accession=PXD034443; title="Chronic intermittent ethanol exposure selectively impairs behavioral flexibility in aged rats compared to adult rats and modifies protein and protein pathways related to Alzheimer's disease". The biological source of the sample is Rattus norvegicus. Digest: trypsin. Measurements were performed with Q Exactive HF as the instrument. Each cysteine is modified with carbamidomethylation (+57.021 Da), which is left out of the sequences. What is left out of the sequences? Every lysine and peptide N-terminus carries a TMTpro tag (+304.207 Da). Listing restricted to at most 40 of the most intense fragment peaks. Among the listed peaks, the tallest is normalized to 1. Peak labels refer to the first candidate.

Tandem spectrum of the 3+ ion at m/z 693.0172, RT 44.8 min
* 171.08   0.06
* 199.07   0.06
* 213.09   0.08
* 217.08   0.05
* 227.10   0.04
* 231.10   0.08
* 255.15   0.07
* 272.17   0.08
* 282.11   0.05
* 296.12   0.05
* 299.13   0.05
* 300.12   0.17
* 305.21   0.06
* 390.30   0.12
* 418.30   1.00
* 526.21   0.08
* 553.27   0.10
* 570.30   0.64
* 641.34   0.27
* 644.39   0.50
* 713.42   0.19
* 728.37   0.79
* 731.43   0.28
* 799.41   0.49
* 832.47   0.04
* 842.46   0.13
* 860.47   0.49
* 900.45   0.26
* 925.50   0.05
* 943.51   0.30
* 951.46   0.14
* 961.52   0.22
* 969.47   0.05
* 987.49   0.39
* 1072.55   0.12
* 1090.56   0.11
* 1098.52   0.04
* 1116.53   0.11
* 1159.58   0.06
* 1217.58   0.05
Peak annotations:
199.07  int. ES-H2O
213.09  int. ET-H2O
217.08  int. ES
227.10  int. PE
231.10  int. ET
255.15  y2-NH3
272.17  y2
299.13  int. PNS
305.21  cleaved tag
390.30  a1
418.30  b1
553.27  y5-NH3
570.30  y5
641.34  y6
644.39  b3
713.42  b4-H2O
728.37  y7
731.43  b4
799.41  y8
832.47  a5
842.46  b5-H2O
860.47  b5
900.45  y9
943.51  b6-H2O
961.52  b6
969.47  y10-H2O
987.49  y10
1072.55  b7-H2O
1090.56  b7
1098.52  y11-H2O
1116.53  y11
1159.58  b8-H2O
1217.58  y12
Putative peptide: IPESETESTASAPNSPR
Confidence: 0.99
Calculated mass: 2076.0296 Da
Mass error: +0.1 ppm
Matched intensity: 92%
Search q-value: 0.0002
Source protein: Son of sevenless homolog 1 (Drosophila) (Sos1, A6H9Q3)
Position in protein: 1068-1084